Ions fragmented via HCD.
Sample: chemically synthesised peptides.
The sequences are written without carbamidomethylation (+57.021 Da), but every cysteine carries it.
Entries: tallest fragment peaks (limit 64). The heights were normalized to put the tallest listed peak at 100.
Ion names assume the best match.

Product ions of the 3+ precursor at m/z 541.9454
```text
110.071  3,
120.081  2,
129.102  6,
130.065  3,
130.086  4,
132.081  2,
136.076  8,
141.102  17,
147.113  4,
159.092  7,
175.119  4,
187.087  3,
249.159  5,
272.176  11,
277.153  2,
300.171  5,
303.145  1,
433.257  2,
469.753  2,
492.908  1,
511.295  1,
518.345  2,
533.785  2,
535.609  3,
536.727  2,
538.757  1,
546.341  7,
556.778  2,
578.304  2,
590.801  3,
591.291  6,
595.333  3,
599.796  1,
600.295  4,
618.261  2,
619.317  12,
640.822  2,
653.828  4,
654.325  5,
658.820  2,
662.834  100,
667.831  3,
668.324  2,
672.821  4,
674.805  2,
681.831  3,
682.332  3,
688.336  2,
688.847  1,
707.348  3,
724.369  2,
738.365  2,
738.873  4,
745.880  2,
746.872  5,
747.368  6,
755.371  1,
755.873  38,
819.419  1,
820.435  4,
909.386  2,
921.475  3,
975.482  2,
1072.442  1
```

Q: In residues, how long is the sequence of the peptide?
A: A total of 13 residues.

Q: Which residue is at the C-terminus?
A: R, arginine.

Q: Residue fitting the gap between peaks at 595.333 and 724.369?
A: Subtraction gives 129.036, which matches the residue mass of glutamate (E) (129.043).

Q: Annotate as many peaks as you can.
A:
- 175.119: y1 +R
- 595.333: y4 +TRY
- 724.369: y5 +E
- 469.753: y7²⁺ +TL
- 533.785: y8²⁺ +Q
- 619.317: y10²⁺ +GN
- 662.834: y11²⁺ +S
- 755.873: y12²⁺ +W
- 300.171: b2 +IW
- 578.304: y4-NH3
- 707.348: y5-NH3
- 820.435: y6-NH3
- 921.475: y7-NH3
- 653.828: y11-H2O²⁺
- 654.325: y11-NH3²⁺
- 746.872: y12-H2O²⁺
- 272.176: a2
- 136.076: Imm-Y
- 159.092: Imm-W
- 747.368: y12-H2O²⁺ isotope

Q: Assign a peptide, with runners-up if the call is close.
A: {"IWSGNQTLETRYR": "99%"}